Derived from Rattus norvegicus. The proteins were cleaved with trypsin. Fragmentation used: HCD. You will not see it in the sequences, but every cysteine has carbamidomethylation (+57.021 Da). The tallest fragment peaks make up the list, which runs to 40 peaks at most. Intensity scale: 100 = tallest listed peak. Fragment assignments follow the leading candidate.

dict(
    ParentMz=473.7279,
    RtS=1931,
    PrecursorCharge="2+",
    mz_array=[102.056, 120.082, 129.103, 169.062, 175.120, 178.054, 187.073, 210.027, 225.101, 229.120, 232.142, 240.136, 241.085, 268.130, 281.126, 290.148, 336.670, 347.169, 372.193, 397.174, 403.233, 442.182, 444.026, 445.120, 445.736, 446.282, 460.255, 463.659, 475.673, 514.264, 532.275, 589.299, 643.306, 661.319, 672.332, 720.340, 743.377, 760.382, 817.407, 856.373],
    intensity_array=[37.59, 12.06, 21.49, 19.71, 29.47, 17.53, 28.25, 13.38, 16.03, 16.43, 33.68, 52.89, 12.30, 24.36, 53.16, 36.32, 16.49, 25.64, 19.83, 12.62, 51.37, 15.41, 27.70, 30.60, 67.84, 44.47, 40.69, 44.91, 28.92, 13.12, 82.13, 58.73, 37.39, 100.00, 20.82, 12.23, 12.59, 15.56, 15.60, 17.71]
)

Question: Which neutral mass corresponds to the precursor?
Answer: Result 945.441 Da; calc: (m/z − 1.00728) × 2.

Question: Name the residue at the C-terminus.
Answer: R, that is, arginine.

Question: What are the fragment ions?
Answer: 175.120 (y1), 290.148 (y2), 403.233 (y3), 532.275 (y4), 661.319 (y5), 760.382 (y6), 817.407 (y7), 187.073 (b2), 514.264 (y4-H2O), 643.306 (y5-H2O), 169.062 (b2-H2O), 268.130 (b3-H2O), 397.174 (b4-H2O), 102.056 (a1), 229.120 (int(VE))

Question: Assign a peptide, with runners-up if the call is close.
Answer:
* EGVEEIDR (very strong, 99%)

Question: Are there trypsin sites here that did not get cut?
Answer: No, none.